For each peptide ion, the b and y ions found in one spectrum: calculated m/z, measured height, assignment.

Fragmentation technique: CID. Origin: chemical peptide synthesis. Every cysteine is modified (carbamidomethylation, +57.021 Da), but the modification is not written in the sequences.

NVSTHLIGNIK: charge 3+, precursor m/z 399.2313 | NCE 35
936.490   1 [b9]
895.536   1 [y8]
794.488   1 [y7]
657.429   1 [y6]
652.341   1 [b6]
544.345   1 [y5]
541.322   3 [y10++]
539.257   1 [b5]
525.291   1 [b10++]
491.788   100 [y9++]
468.749   1 [b9++]
448.272   2 [y8++]
431.261   2 [y4]
411.727   1 [b8++]
402.198   1 [b4]
383.216   1 [b7++]
374.240   4 [y3]
329.218   1 [y6++]
326.674   1 [b6++]
301.151   1 [b3]
270.132   1 [b5++]
260.197   1 [y2]
216.134   1 [y4++]
214.119   9 [b2]
147.113   1 [y1]

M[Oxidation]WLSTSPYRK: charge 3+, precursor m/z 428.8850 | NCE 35
951.526   1 [y8]
838.442   1 [y7]
751.410   1 [y6]
722.318   2 [b6]
650.362   4 [y5]
635.286   2 [b5]
569.771   43 [b9++]
569.306   43 [y9++]
563.330   39 [y4]
534.238   2 [b4]
476.267   100 [y8++]
466.277   5 [y3]
447.206   12 [b3]
419.725   59 [y7++]
376.208   6 [y6++]
334.122   18 [b2]
325.685   10 [y5++]
303.214   1 [y2]
282.169   44 [y4++]
233.642   1 [y3++]
147.113   1 [y1]

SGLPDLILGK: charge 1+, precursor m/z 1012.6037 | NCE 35
925.572   1 [y9]
868.550   14 [y8]
866.498   24 [b9]
809.477   57 [b8]
755.466   98 [y7]
696.393   100 [b7]
658.413   8 [y6]
583.309   46 [b6]
543.386   56 [y5]
470.225   10 [b5]
430.302   24 [y4]
355.198   7 [b4]
317.218   17 [y3]

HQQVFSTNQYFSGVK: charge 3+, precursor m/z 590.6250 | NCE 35
1524.687   1 [b13]
1277.616   1 [y11]
1130.548   3 [y10]
1070.501   1 [b9]
1043.516   2 [y9]
942.468   10 [y8]
942.443   10 [b8]
828.425   19 [y7]
828.400   19 [b7]
816.904   1 [y14++]
812.381   100 [b14++]
762.847   1 [b13++]
752.875   1 [y13++]
734.336   4 [b12++]
727.352   11 [b6]
700.366   35 [y6]
690.820   9 [b11++]
688.846   1 [y12++]
640.320   21 [b5]
639.312   6 [y11++]
617.286   20 [b10++]
565.777   13 [y10++]
537.303   24 [y5]
535.754   39 [b9++]
522.261   11 [y9++]
493.252   15 [b4]
471.738   15 [y8++]
471.725   15 [b8++]
414.716   6 [y7++]
414.704   6 [b7++]
394.183   1 [b3]
390.235   9 [y4]
364.180   6 [b6++]
320.664   5 [b5++]
303.203   3 [y3]
269.155   1 [y5++]
266.125   1 [b2]
247.130   1 [b4++]
246.181   2 [y2]

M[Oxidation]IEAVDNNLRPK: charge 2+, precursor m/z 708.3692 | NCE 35
1269.626   1 [b11]
1268.696   2 [y11]
1172.573   72 [b10]
1155.612   48 [y10]
1026.569   63 [y9]
1016.472   9 [b9]
955.532   54 [y8]
903.388   5 [b8]
856.464   99 [y7]
789.345   3 [b7]
741.437   100 [y6]
675.302   38 [b6]
635.316   9 [b11++]
634.852   9 [y11++]
627.394   15 [y5]
586.790   13 [b10++]
578.309   47 [y10++]
560.275   23 [b5]
513.788   23 [y9++]
513.351   23 [y4]
478.270   2 [y8++]
461.206   30 [b4]
400.267   21 [y3]
390.169   35 [b3]
371.222   1 [y6++]
261.127   17 [b2]
244.166   25 [y2]

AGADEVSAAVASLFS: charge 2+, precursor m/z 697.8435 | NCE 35
1323.643   1 [y14]
1289.637   1 [b14]
1266.621   1 [y13]
1195.584   1 [y12]
1142.569   46 [b13]
1080.557   2 [y11]
1029.485   20 [b12]
951.515   11 [y10]
942.453   46 [b11]
871.416   100 [b10]
852.446   42 [y9]
772.347   62 [b9]
765.414   9 [y8]
701.310   1 [b8]
630.273   15 [b7]
623.340   71 [y6]
543.241   39 [b6]
524.271   68 [y5]
453.234   20 [y4]
444.173   6 [b5]
366.202   8 [y3]
315.130   3 [b4]
253.118   26 [y2]
200.103   1 [b3]

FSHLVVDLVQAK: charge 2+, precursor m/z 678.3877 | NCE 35
1209.663   5 [b11]
1208.700   1 [y11]
1138.625   5 [b10]
1121.668   2 [y10]
1010.567   13 [b9]
984.609   35 [y9]
911.499   8 [b8]
871.525   73 [y8]
798.414   11 [b7]
772.456   66 [y7]
683.388   3 [b6]
673.388   6 [y6]
604.854   8 [y11++]
584.319   36 [b5]
569.816   2 [b10++]
561.338   100 [y10++]
558.361   22 [y5]
505.787   1 [b9++]
492.808   1 [y9++]
485.251   28 [b4]
456.253   1 [b8++]
445.277   6 [y4]
436.266   1 [y8++]
386.732   1 [y7++]
372.167   17 [b3]
346.208   5 [y3]
342.197   1 [b6++]
337.198   2 [y6++]
235.108   1 [b2]
218.150   1 [y2]

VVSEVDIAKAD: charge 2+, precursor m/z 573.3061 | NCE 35
1046.536   1 [y10]
1012.567   5 [b10]
947.468   21 [y9]
941.530   9 [b9]
860.436   1 [y8]
813.435   11 [b8]
742.398   5 [b7]
731.393   8 [y7]
632.325   10 [y6]
629.314   3 [b6]
523.772   5 [y10++]
517.298   14 [y5]
514.287   11 [b5]
506.787   100 [b10++]
474.238   4 [y9++]
471.269   12 [b9++]
415.219   4 [b4]
404.214   6 [y4]
333.177   10 [y3]
286.176   1 [b3]
259.153   3 [y5++]
205.082   5 [y2]
199.144   10 [b2]

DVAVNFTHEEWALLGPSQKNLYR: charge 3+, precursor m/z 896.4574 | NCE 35
1994.961   1 [b18]
1803.939   1 [y15]
1682.817   2 [b15]
1674.896   1 [y14]
1625.796   5 [b14]
1545.854   1 [y13]
1512.712   5 [b13]
1399.628   8 [b12]
1359.774   2 [y12]
1328.591   2 [b11]
1288.737   5 [y11]
1286.669   1 [y22++]
1257.127   2 [b22++]
1237.135   21 [y21++]
1201.616   22 [y20++]
1175.653   18 [y10]
1175.595   18 [b21++]
1152.082   100 [y19++]
1142.511   11 [b10]
1095.061   40 [y18++]
1062.569   57 [y9]
1021.526   42 [y17++]
1013.469   4 [b9]
1005.548   33 [y8]
971.003   31 [y16++]
908.495   4 [y7]
902.473   4 [y15++]
890.439   1 [b16++]
884.426   4 [b8]
841.912   3 [b15++]
837.952   8 [y14++]
821.463   5 [y6]
813.402   5 [b14++]
773.430   7 [y13++]
756.859   5 [b13++]
747.367   2 [b7]
700.318   14 [b12++]
693.404   7 [y5]
680.391   3 [y12++]
664.799   5 [b11++]
646.320   4 [b6]
644.872   6 [y11++]
588.330   10 [y10++]
571.759   1 [b10++]
565.309   7 [y4]
531.788   19 [y9++]
507.238   1 [b9++]
503.277   13 [y8++]
499.251   2 [b5]
454.751   2 [y7++]
451.266   2 [y3]
411.235   1 [y6++]
385.208   3 [b4]
347.206   1 [y5++]
338.182   2 [y2]
286.140   6 [b3]
283.158   1 [y4++]

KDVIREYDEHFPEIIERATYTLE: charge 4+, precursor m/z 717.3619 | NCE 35
1434.747   1 [y12]
1432.686   1 [b11]
1369.669   1 [y22++]
1337.695   1 [y11]
1303.648   1 [b21++]
1285.617   1 [b10]
1262.621   1 [y20++]
1253.124   1 [b20++]
1208.652   1 [y10]
1171.592   1 [b19++]
1148.558   1 [b9]
1121.069   1 [b18++]
1095.568   1 [y9]
1085.550   1 [b17++]
1019.516   3 [b8]
982.484   2 [y8]
981.976   1 [y16++]
942.978   2 [b15++]
924.462   1 [y15++]
913.448   12 [y22+++]
904.489   1 [b7]
886.436   4 [b14++]
875.106   1 [y21+++]
869.434   100 [b21+++]
859.941   2 [y14++]
853.441   1 [y7]
842.083   1 [y20+++]
835.752   37 [b20+++]
829.894   12 [b13++]
804.389   1 [y19+++]
791.412   1 [y13++]
781.397   14 [b19+++]
765.373   1 [b12++]
752.355   1 [y18+++]
747.715   6 [b18+++]
741.425   1 [b6]
697.340   1 [y6]
672.002   2 [b16+++]
669.351   9 [y11++]
654.986   1 [y16+++]
643.312   5 [b10++]
628.988   4 [b15+++]
626.303   1 [y5]
616.644   1 [y15+++]
612.383   1 [b5]
604.830   2 [y10++]
591.293   4 [b14+++]
574.783   1 [b9++]
573.630   1 [y14+++]
553.599   2 [b13+++]
548.288   1 [y9++]
525.255   6 [y4]
510.584   1 [b12+++]
510.261   1 [b8++]
491.746   1 [y8++]
478.233   1 [b11+++]
456.282   1 [b4]
452.748   1 [b7++]
429.211   1 [b10+++]
427.224   1 [y7++]
383.524   1 [b9+++]
371.216   1 [b6++]
362.192   3 [y3]
343.198   1 [b3]
340.510   1 [b8+++]
306.695   1 [b5++]
302.168   1 [b7+++]
261.145   5 [y2]
244.129   1 [b2]

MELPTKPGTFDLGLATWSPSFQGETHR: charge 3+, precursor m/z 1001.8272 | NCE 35
1945.973   7 [b18]
1901.914   1 [y17]
1858.941   5 [b17]
1786.887   1 [y16]
1673.803   6 [y15]
1672.861   7 [b16]
1571.814   13 [b15]
1503.698   6 [y13]
1500.777   8 [b14]
1436.717   3 [y26++]
1432.660   15 [y12]
1415.181   8 [b26++]
1387.693   4 [b13]
1346.652   3 [b25++]
1331.613   29 [y11]
1330.671   6 [b12]
1267.127   5 [y23++]
1217.587   14 [b11]
1203.096   4 [b22++]
1145.533   64 [y10]
1139.067   2 [b21++]
1104.029   3 [y20++]
1102.560   4 [b10]
1075.519   2 [y19++]
1058.501   100 [y9]
1024.995   2 [y18++]
1022.016   1 [b19++]
973.490   23 [b18++]
961.449   12 [y8]
955.492   11 [b9]
951.461   10 [y17++]
929.974   6 [b17++]
874.417   9 [y7]
854.444   4 [b8]
836.934   6 [b16++]
797.423   2 [b7]
786.411   4 [b15++]
752.352   6 [y13++]
750.892   5 [b14++]
727.348   9 [y6]
700.370   6 [b6]
694.350   5 [b13++]
665.839   2 [b12++]
609.297   2 [b11++]
599.290   20 [y5]
573.270   21 [y10++]
572.275   2 [b5]
542.268   2 [y4]
481.228   2 [y8++]
478.250   1 [b9++]
471.227   1 [b4]
437.712   1 [y7++]
427.726   1 [b8++]
413.226   6 [y3]
399.215   1 [b7++]
374.174   7 [b3]
364.178   1 [y6++]
312.178   1 [y2]
300.148   1 [y5++]

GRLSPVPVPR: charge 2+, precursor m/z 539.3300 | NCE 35
903.541   19 [b9]
864.530   67 [y8]
806.488   85 [b8]
751.446   60 [y7]
707.420   3 [b7]
664.414   100 [y6]
610.367   40 [b6]
567.361   7 [y5]
511.299   21 [b5]
510.819   16 [y9++]
468.293   73 [y4]
452.274   10 [b9++]
414.246   10 [b4]
403.748   2 [b8++]
376.227   1 [y7++]
371.240   4 [y3]
354.214   11 [b7++]
332.711   4 [y6++]
327.214   7 [b3]
305.687   3 [b6++]
284.184   7 [y5++]
272.172   25 [y2]
256.153   7 [b5++]
214.130   26 [b2]
175.119   19 [y1]

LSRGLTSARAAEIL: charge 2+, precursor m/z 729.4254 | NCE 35
1344.759   1 [y13]
1326.749   1 [b13]
1257.727   1 [y12]
1213.665   1 [b12]
1101.626   28 [y11]
1084.622   2 [b11]
1044.605   4 [y10]
1013.585   1 [b10]
942.548   1 [b9]
931.521   12 [y9]
830.473   8 [y8]
786.447   5 [b8]
743.441   4 [y7]
715.410   2 [b7]
672.883   100 [y13++]
663.878   27 [b13++]
629.367   6 [y12++]
628.378   3 [b6]
607.336   59 [b12++]
551.317   1 [y11++]
542.815   8 [b11++]
527.330   2 [b5]
516.303   2 [y5]
507.296   4 [b10++]
471.778   12 [b9++]
466.264   1 [y9++]
445.266   1 [y4]
414.246   1 [b4]
393.727   1 [b8++]
374.229   1 [y3]
372.224   1 [y7++]
358.208   1 [b7++]
357.224   7 [b3]
245.186   2 [y2]

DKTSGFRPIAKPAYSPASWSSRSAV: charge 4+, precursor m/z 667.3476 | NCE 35
1619.854   1 [b15]
1532.822   1 [b14]
1465.707   1 [y14]
1369.759   1 [b13]
1368.654   1 [y13]
1298.722   1 [b12]
1297.617   1 [y12]
1239.630   1 [b23++]
1201.669   1 [b11]
1161.603   1 [y22++]
1134.554   5 [y11]
1089.576   1 [y20++]
1074.547   2 [b20++]
1073.574   3 [b10]
1047.522   22 [y10]
1002.537   2 [b9]
950.469   10 [y9]
937.992   68 [y18++]
894.476   35 [b17++]
889.465   4 [y17++]
889.453   4 [b8]
879.432   52 [y8]
858.957   3 [b16++]
851.119   26 [y24+++]
850.435   31 [b24+++]
832.923   3 [y16++]
826.756   4 [b23+++]
810.431   65 [b15++]
797.745   14 [b22+++]
797.405   14 [y15++]
792.400   100 [y7]
766.915   13 [b14++]
745.727   8 [y21+++]
745.711   8 [b21+++]
733.357   8 [y14++]
726.720   4 [y20+++]
716.701   10 [b20+++]
685.383   7 [b13++]
684.831   1 [y13++]
677.697   3 [y19+++]
649.864   19 [b12++]
649.312   19 [y12++]
636.299   6 [b6]
606.321   93 [y6]
601.338   7 [b11++]
593.313   4 [y17+++]
572.974   12 [b16+++]
567.781   8 [y11++]
540.623   16 [b15+++]
537.291   4 [b10++]
531.939   8 [y15+++]
524.265   46 [y10++]
519.289   28 [y5]
511.612   7 [b14+++]
489.230   3 [b5]
475.738   1 [y9++]
457.258   3 [b13+++]
445.230   1 [b8++]
440.220   3 [y8++]
433.579   2 [b12+++]
432.257   6 [y4]
432.209   6 [b4]
401.228   2 [b11+++]
358.529   1 [b10+++]
345.177   4 [b3]
303.664   1 [y6++]
297.156   1 [b8+++]
276.155   1 [y3]
260.148   1 [y5++]
245.119   2 [b5++]
244.129   10 [b2]
189.123   1 [y2]